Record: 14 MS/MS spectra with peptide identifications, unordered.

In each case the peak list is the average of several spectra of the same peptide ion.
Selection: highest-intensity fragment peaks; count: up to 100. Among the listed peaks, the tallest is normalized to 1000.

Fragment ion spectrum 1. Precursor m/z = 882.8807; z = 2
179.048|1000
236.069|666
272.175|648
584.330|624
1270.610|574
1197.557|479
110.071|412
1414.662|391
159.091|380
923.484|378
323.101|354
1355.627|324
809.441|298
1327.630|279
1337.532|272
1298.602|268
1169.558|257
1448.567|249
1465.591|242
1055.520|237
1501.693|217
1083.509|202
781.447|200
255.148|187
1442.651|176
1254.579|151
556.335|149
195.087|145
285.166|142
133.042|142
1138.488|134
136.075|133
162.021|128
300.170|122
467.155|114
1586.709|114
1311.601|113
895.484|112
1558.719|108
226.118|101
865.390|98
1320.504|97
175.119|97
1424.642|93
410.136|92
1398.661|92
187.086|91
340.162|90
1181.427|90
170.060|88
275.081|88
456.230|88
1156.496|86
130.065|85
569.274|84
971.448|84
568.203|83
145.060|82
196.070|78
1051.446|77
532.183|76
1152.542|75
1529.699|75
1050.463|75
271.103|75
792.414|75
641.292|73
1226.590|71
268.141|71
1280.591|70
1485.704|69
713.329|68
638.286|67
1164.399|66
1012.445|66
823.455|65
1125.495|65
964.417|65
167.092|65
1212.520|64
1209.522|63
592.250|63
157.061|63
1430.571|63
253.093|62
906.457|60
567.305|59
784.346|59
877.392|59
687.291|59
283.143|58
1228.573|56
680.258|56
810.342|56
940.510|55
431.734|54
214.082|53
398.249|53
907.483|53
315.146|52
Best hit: WIQRPQNC(cam)NTGSSGC(cam) (0.99)
Intensity explained: 71%
Annotated peaks:
  133.04 imm. C(cam)
  145.06 GS internal
  159.09 imm. W
  179.05 y1
  226.12 PQ internal
  236.07 y2
  272.18 a2
  275.08 NC(cam) internal
  285.17 QR internal
  300.17 b2
  323.10 y3
  340.16 PQN internal
  398.25 IQR internal
  410.14 y4
  467.16 y5
  556.34 a4
  567.31 b4-NH3
  568.20 y6
  584.33 b4
  641.29 b10-NH3++
  781.45 a6
  792.41 b6-NH3
  809.44 b6
  895.48 a7
  906.46 b7-NH3
  923.48 b7
  1055.52 a8
  1083.51 b8
  1164.40 y11-NH3
  1169.56 a9
  1181.43 y11
  1197.56 b9
  1270.61 a10
  1280.59 b10-H2O
  1298.60 b10
  1320.50 y12-NH3
  1327.63 a11
  1337.53 y12
  1355.63 b11
  1414.66 a12
  1424.64 b12-H2O
  1442.65 b12
  1448.57 y13-NH3
  1465.59 y13
  1501.69 a13
  1529.70 b13
  1558.72 a14
  1586.71 b14

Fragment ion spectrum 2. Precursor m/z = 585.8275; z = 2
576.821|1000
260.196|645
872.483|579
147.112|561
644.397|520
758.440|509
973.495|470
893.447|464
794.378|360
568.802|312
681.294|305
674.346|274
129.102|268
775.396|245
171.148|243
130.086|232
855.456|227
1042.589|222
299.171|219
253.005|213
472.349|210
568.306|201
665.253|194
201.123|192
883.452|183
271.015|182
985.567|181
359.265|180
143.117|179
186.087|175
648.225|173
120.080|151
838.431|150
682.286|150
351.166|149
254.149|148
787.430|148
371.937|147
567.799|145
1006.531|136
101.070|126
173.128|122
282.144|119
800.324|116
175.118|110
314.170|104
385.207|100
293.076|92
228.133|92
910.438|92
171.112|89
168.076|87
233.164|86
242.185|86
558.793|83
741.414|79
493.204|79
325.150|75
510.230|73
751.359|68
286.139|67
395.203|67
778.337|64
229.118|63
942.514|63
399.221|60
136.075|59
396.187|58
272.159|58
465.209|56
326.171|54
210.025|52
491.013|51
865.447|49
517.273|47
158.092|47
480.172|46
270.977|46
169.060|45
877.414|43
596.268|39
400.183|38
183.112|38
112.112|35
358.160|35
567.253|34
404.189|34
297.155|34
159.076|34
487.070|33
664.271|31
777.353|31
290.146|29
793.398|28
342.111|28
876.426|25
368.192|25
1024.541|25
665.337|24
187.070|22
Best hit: QGLNNGDLVLK (0.99)
Intensity explained: 59%
Annotated peaks:
  101.07 a1
  129.10 y1-H2O
  130.09 y1-NH3
  143.12 GL-CO internal
  147.11 y1
  158.09 a2
  168.08 b2-H2O
  169.06 b2-NH3
  171.11 GL internal
  186.09 b2
  201.12 DL-CO internal
  228.13 LN internal
  229.12 DL internal
  242.19 y2-H2O
  260.20 y2
  282.14 b3-NH3
  286.14 GDL internal
  299.17 b3
  359.27 y3
  385.21 GDLV internal
  395.20 b4-H2O
  396.19 b4-NH3
  400.18 NGDL internal
  472.35 y4
  510.23 b5-NH3
  567.25 b6-NH3
  576.82 parent-H2O++
  644.40 y6
  681.29 b7-H2O
  682.29 b7-H2O iso1
  741.41 y7-NH3
  758.44 y7
  794.38 b8-H2O
  855.46 y8-NH3
  872.48 y8
  893.45 b9-H2O
  985.57 y9
  1006.53 b10-H2O
  1024.54 b10
  1042.59 y10

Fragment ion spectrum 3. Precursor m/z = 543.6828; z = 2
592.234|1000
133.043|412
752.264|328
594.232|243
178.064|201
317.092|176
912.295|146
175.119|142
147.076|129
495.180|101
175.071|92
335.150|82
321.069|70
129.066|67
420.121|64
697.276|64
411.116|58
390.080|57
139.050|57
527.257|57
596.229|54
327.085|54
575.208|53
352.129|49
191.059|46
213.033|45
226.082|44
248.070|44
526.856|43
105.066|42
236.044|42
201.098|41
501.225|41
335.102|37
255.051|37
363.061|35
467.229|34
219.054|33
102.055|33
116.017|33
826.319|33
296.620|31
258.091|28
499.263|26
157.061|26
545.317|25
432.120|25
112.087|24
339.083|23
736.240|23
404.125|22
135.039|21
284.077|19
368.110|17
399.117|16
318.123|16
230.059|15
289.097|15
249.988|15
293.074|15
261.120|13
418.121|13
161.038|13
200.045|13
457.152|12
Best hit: SSC(cam)C(cam)PC(cam)C(cam)R (0.99)
Intensity explained: 61%
Annotated peaks:
  112.09 imm. R-NH3
  133.04 imm. C(cam)
  147.08 a2
  157.06 b2-H2O
  175.07 b2
  175.12 y1
  230.06 SC(cam)-H2O internal
  248.07 SC(cam) internal
  258.09 C(cam)P internal
  293.07 C(cam)C(cam)-CO internal
  296.62 y4++
  317.09 b3-H2O
  318.12 y2-NH3
  321.07 C(cam)C(cam) internal
  335.10 b3
  335.15 y2
  418.12 C(cam)C(cam)P internal
  495.18 y3
  575.21 y4-NH3
  592.23 y4
  752.26 y5
  912.30 y6

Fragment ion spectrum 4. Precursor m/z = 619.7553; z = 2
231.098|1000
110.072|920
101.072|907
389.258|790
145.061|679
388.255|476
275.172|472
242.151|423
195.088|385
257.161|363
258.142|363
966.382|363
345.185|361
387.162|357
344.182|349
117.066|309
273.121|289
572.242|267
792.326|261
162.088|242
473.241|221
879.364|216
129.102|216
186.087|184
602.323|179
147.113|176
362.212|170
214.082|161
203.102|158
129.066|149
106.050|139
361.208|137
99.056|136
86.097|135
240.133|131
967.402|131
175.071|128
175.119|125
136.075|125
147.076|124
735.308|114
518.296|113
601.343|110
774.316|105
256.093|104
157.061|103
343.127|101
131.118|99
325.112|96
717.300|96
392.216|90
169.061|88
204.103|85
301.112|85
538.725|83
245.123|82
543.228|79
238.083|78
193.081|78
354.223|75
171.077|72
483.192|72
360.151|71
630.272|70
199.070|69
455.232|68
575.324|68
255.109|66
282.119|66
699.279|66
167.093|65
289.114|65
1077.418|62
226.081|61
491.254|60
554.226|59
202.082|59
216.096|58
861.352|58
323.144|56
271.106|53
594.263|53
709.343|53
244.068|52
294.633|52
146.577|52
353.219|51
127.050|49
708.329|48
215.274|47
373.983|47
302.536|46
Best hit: SGQSSGYGQHGSS (0.99)
Intensity explained: 38%
Annotated peaks:
  101.07 imm. Q
  106.05 y1
  110.07 imm. H
  117.07 a2
  127.05 b2-H2O
  136.08 imm. Y
  145.06 b2
  175.07 y2-H2O
  193.08 y2
  245.12 a3
  255.11 b3-H2O
  256.09 b3-NH3
  273.12 b3
  282.12 HGS internal
  323.14 GQH internal
  343.13 b4-NH3
  360.15 b4
  387.16 y4
  538.73 y11-H2O++
  554.23 y6-H2O
  572.24 y6
  717.30 y7-H2O
  735.31 y7
  774.32 y8-H2O
  792.33 y8
  861.35 y9-H2O
  879.36 y9
  966.38 y10
  1077.42 y11-NH3

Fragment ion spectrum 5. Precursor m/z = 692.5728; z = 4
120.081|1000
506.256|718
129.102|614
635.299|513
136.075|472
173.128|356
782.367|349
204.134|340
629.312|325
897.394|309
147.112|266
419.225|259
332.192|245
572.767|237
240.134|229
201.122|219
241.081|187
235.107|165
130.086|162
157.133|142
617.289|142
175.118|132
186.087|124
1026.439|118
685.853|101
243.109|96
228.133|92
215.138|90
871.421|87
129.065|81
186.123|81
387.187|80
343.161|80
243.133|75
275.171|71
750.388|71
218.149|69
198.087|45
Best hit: EKEIETYHNLLEGGQEDFESSGAGK (0.99)
Intensity explained: 83%
Annotated peaks:
  120.08 imm. F
  129.07 GA internal
  129.10 y1-H2O
  130.09 y1-NH3
  136.08 imm. Y
  147.11 y1
  186.09 GQ internal
  186.12 y2-H2O
  204.13 y2
  215.14 EI-CO internal
  228.13 NL internal
  240.13 b2-H2O
  243.11 GGQ internal
  243.13 EI internal
  275.17 y3
  332.19 y4
  387.19 b3
  419.23 y5
  506.26 y6
  572.77 b9++
  617.29 y7-H2O
  629.31 b5
  635.30 y7
  685.85 b11++
  782.37 y8
  871.42 b15++
  897.39 y9
  1026.44 y10

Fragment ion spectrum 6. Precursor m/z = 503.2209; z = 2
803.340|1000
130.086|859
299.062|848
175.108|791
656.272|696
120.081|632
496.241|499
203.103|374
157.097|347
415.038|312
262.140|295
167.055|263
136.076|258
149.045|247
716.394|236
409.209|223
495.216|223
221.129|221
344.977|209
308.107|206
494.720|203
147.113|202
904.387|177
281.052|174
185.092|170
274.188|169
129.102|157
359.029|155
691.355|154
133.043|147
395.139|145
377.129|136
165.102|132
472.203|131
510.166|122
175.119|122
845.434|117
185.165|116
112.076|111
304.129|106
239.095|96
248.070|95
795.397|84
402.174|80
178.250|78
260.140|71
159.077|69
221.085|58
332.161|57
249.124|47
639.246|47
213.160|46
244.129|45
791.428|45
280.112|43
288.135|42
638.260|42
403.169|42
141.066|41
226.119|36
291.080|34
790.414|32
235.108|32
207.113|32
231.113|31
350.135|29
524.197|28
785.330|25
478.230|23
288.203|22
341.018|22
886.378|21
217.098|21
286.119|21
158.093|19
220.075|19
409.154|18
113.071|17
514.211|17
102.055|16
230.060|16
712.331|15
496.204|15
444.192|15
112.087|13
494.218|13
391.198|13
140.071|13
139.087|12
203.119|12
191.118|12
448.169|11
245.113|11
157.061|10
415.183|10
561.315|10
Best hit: TTFC(cam)SFDK (0.99)
Intensity explained: 58%
Annotated peaks:
  120.08 imm. F
  129.10 y1-H2O
  130.09 y1-NH3
  133.04 imm. C(cam)
  147.11 y1
  175.11 a2
  185.09 b2-H2O
  203.10 b2
  207.11 SF-CO internal
  217.10 SF-H2O internal
  220.08 C(cam)S-CO internal
  221.13 TF-CO internal
  230.06 C(cam)S-H2O internal
  231.11 TF-H2O internal
  235.11 SF internal
  244.13 y2-H2O
  245.11 y2-NH3
  248.07 C(cam)S internal
  249.12 TF internal
  262.14 y2
  280.11 FC(cam)-CO internal
  308.11 FC(cam) internal
  332.16 b3-H2O
  350.14 SFD internal
  377.13 FC(cam)S-H2O internal
  391.20 y3-H2O
  395.14 FC(cam)S internal
  402.17 y6++
  409.15 TFC(cam) internal
  409.21 y3
  478.23 y4-H2O
  494.22 parent-H2O++
  496.24 y4
  510.17 C(cam)SFD internal
  638.26 y5-H2O
  639.25 y5-NH3
  656.27 y5
  785.33 y6-H2O
  803.34 y6
  886.38 y7-H2O
  904.39 y7

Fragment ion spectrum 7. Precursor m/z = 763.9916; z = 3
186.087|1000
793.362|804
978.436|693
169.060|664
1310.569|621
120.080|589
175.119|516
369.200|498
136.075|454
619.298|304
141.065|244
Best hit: GQSSTFDQEGSSTGQSSSYGHR (0.90)
Intensity explained: 96%
Annotated peaks:
  120.08 imm. F
  136.08 imm. Y
  169.06 b2-NH3
  175.12 y1
  186.09 b2
  369.20 y3
  619.30 y5
  793.36 y7
  978.44 y9
  1310.57 y13

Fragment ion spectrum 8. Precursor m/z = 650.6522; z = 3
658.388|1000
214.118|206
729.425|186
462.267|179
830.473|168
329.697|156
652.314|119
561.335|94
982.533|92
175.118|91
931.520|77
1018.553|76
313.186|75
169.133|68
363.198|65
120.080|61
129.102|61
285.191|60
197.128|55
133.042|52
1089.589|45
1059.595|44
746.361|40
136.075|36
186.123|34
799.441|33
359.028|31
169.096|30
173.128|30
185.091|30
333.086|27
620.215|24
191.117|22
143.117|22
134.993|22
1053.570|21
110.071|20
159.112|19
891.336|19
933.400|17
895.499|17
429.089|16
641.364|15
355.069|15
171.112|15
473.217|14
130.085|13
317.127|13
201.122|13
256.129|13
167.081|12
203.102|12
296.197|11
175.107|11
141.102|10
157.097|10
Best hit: GVVC(cam)GDLC(cam)ASTTAPVVSTR (0.99)
Intensity explained: 69%
Annotated peaks:
  129.10 a2
  133.04 imm. C(cam)
  141.10 AP-CO internal
  157.10 b2
  169.10 AP internal
  169.13 PV-CO internal
  175.11 TT-CO internal
  175.12 y1
  185.09 TT-H2O internal
  197.13 PV internal
  203.10 TT internal
  296.20 PVV internal
  317.13 VC(cam)G internal
  329.70 y6++
  333.09 C(cam)GD internal
  363.20 y3
  462.27 y4
  473.22 b5
  561.34 y5
  641.36 y6-NH3
  658.39 y6
  729.43 y7
  830.47 y8
  931.52 y9
  1018.55 y10
  1089.59 y11

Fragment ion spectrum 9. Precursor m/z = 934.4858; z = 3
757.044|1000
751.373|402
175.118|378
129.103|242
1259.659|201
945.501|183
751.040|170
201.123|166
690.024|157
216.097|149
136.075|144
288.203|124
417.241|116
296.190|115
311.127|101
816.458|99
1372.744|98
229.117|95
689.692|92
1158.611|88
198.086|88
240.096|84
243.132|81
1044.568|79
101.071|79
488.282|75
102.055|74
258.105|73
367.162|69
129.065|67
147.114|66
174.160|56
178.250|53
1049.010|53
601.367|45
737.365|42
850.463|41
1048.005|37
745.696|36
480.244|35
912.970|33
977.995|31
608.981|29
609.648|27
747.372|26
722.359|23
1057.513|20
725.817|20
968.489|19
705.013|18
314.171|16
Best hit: AHYSSQLSQVQSLITNVESQLAEIR (0.90)
Intensity explained: 32%
Annotated peaks:
  101.07 imm. Q
  102.06 imm. E
  136.08 imm. Y
  175.12 y1
  288.20 y2
  314.17 LAE internal
  417.24 y3
  488.28 y4
  601.37 y5
  816.46 y7
  945.50 y8
  1044.57 y9
  1158.61 y10
  1259.66 y11
  1372.74 y12

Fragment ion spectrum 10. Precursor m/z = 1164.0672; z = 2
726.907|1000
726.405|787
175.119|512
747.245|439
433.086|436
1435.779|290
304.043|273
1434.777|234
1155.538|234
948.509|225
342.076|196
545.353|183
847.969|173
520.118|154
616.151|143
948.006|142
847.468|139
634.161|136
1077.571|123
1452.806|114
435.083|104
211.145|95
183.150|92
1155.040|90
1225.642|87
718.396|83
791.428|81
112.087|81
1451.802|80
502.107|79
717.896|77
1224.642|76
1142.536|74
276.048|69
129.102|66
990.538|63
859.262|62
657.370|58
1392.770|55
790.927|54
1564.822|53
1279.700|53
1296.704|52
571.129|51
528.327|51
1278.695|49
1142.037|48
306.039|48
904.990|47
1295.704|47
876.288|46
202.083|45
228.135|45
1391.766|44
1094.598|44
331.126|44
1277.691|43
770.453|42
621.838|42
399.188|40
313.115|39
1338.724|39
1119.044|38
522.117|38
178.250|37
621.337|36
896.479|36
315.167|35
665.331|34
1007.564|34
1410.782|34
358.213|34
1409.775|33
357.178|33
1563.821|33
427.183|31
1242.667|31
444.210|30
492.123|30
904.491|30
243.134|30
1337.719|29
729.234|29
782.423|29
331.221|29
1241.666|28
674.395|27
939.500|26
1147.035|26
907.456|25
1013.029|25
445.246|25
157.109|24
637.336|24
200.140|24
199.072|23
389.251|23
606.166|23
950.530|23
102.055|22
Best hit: C(cam)C(cam)QSNLEPLFAGYIETLRR (0.99)
Intensity explained: 23%
Annotated peaks:
  102.06 imm. E
  112.09 imm. R-NH3
  157.11 y1-H2O
  175.12 y1
  315.17 SNL internal
  331.22 y2
  357.18 NLE internal
  358.21 PLF internal
  444.21 SNLE internal
  528.33 y4-NH3
  545.35 y4
  657.37 y5-NH3
  674.40 y5
  718.40 y12++
  770.45 y6-NH3
  896.48 y15++
  950.53 y7
  990.54 y8-NH3
  1007.56 y8
  1155.04 parent-H2O++
  1155.54 parent-NH3++
  1225.64 y10
  1338.72 y11
  1435.78 y12
  1564.82 y13

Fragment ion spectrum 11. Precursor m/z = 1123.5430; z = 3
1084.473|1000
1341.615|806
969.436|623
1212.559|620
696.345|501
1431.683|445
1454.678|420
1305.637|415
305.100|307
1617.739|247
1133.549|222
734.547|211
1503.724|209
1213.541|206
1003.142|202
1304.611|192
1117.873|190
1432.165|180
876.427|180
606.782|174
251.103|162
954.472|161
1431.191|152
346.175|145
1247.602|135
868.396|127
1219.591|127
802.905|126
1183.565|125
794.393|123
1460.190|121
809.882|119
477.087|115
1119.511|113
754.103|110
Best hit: YSISGPGVDKEPFNLFYIEKDTGDIFC(cam)TR (0.99)
Intensity explained: 73%
Annotated peaks:
  251.10 b2
  346.18 b3-H2O
  606.78 y10++
  696.35 y5
  794.39 b15-NH3++
  802.91 b15++
  868.40 y7
  876.43 b9
  969.44 y8
  1084.47 y9
  1117.87 parent-NH3+++
  1133.55 b11
  1212.56 y10
  1213.54 b12-NH3
  1304.61 y21++
  1341.62 y11
  1431.19 y24++
  1431.68 y24++ iso1
  1432.17 y24++ iso2
  1454.68 y12
  1617.74 y13

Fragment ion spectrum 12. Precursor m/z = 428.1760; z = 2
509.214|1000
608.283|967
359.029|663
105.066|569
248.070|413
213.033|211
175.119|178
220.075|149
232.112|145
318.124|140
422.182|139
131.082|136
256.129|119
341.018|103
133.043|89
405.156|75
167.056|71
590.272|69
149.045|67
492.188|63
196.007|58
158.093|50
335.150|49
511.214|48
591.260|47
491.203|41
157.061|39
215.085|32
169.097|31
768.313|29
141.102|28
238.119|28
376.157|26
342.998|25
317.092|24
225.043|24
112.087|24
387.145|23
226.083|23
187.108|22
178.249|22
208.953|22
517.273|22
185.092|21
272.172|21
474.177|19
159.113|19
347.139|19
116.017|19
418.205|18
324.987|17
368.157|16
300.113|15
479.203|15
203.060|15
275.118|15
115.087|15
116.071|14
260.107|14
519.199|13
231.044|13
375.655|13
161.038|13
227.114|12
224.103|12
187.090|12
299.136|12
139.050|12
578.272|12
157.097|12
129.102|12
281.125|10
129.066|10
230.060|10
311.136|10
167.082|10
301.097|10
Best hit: SC(cam)VSSC(cam)R (0.99)
Intensity explained: 58%
Annotated peaks:
  112.09 imm. R-NH3
  133.04 imm. C(cam)
  158.09 y1-NH3
  159.11 VS-CO internal
  169.10 VS-H2O internal
  175.12 y1
  187.11 VS internal
  220.08 a2
  230.06 b2-H2O
  232.11 C(cam)V-CO internal
  248.07 b2
  260.11 C(cam)V internal
  318.12 y2-NH3
  335.15 y2
  347.14 b3
  375.66 y6-H2O++
  405.16 y3-NH3
  422.18 y3
  491.20 y4-H2O
  492.19 y4-NH3
  509.21 y4
  590.27 y5-H2O
  591.26 y5-NH3
  608.28 y5
  768.31 y6

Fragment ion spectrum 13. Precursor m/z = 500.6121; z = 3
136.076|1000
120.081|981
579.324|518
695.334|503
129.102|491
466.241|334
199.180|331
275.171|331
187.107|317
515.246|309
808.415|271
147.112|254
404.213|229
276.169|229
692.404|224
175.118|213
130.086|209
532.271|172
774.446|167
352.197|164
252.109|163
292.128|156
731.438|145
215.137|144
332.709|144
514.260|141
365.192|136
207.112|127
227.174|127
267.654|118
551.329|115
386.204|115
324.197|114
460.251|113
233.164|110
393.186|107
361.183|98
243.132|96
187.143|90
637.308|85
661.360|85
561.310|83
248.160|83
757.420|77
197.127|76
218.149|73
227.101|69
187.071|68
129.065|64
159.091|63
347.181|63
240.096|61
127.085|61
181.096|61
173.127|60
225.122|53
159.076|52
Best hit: TLHNLLLYQEGAK (0.99)
Intensity explained: 64%
Annotated peaks:
  129.07 GA internal
  129.10 y1-H2O
  130.09 y1-NH3
  136.08 imm. Y
  147.11 y1
  159.08 EG-CO internal
  187.07 EG internal
  187.14 a2
  197.13 b2-H2O
  199.18 LL-CO internal
  215.14 b2
  218.15 y2
  227.17 LL internal
  252.11 HN internal
  275.17 y3
  292.13 YQ internal
  352.20 b3
  365.19 LHN internal
  386.20 y4-H2O
  404.21 y4
  466.24 b4
  514.26 y5-H2O
  515.25 y5-NH3
  532.27 y5
  551.33 a5
  561.31 b5-H2O
  579.32 b5
  692.40 b6
  695.33 y6
  808.42 y7

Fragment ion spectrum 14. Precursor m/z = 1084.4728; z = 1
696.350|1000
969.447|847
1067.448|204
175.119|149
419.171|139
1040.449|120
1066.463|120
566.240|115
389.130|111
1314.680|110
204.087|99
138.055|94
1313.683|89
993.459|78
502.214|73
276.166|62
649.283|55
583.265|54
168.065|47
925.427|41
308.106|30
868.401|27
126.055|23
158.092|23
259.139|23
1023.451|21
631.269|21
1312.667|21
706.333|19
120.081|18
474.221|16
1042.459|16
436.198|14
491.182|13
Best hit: DTGDIFC(cam)TR (0.99)
Intensity explained: 75%
Annotated peaks:
  120.08 imm. F
  175.12 y1
  276.17 y2
  308.11 FC(cam) internal
  389.13 b4
  436.20 y3
  474.22 a5
  502.21 b5
  566.24 y4-NH3
  583.27 y4
  631.27 b6-H2O
  649.28 b6
  696.35 y5
  868.40 y7
  969.45 y8
  1066.46 parent-H2O
  1067.45 parent-NH3

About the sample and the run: Organism of origin: Homo sapiens. Which fragmentation method? HCD.